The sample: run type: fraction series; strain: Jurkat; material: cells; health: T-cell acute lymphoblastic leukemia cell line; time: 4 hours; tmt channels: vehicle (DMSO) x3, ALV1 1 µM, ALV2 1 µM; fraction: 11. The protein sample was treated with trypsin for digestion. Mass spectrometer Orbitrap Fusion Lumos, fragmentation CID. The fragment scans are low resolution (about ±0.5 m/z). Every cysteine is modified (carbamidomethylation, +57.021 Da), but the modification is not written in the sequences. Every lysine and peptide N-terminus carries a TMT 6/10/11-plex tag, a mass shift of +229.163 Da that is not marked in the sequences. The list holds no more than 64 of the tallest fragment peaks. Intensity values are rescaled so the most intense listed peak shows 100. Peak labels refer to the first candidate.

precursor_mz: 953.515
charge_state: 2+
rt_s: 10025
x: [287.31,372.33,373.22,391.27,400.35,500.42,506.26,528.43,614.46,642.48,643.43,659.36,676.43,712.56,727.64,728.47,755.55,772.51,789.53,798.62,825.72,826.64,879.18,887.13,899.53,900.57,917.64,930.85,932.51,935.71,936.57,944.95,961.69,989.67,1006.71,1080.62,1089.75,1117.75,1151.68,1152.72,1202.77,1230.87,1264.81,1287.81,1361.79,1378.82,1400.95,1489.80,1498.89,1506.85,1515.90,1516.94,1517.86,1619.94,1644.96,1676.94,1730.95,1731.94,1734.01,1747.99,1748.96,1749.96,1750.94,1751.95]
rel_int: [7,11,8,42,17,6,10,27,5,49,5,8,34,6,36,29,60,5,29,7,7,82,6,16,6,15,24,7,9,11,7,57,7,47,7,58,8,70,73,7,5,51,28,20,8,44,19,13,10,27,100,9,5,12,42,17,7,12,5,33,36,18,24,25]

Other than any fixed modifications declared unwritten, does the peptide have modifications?
No, nothing to report.

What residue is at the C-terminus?
Arginine, written R.

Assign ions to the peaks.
{"391.27": "y3 +ESR", "506.26": "y4 +D", "676.43": "y6 +GL", "789.53": "y7 +L", "917.64": "y8 +Q", "1080.62": "y9 +Y", "1151.68": "y10 +A", "1264.81": "y11 +L", "1378.82": "y12 +N", "1506.85": "y13 +Q", "1619.94": "y14 +L", "287.31": "b1 +G", "400.35": "b2 +L", "528.43": "b3 +Q", "642.48": "b4 +N", "755.55": "b5 +L", "826.64": "b6 +A", "989.67": "b7 +Y", "1117.75": "b8 +Q", "1230.87": "b9 +L", "1287.81": "b10 +G", "1400.95": "b11 +L", "1515.90": "b12 +D", "1644.96": "b13 +E", "1731.94": "b14 +S", "659.36": "y6-NH3", "772.51": "y7-NH3", "899.53": "y8-H2O", "900.57": "y8-NH3", "1361.79": "y12-NH3", "1489.80": "y13-NH3", "1498.89": "b12-NH3", "372.33": "a2", "500.42": "a3", "614.46": "a4", "727.64": "a5", "798.62": "a6", "961.69": "a7", "1089.75": "a8", "1202.77": "a9", "944.95": "parent-H2O 2+", "643.43": "b4 M+1", "1152.72": "y10 M+1", "1516.94": "b12 M+1"}

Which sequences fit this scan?
GLQNLAYQLGLDESR
Match probability: 99%

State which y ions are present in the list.
y3, y4, y6, y7, y8, y9, y10, y11, y12, y13 and y14.

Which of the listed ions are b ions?
b1, b2, b3, b4, b5, b6, b7, b8, b9, b10, b11, b12, b13 and b14.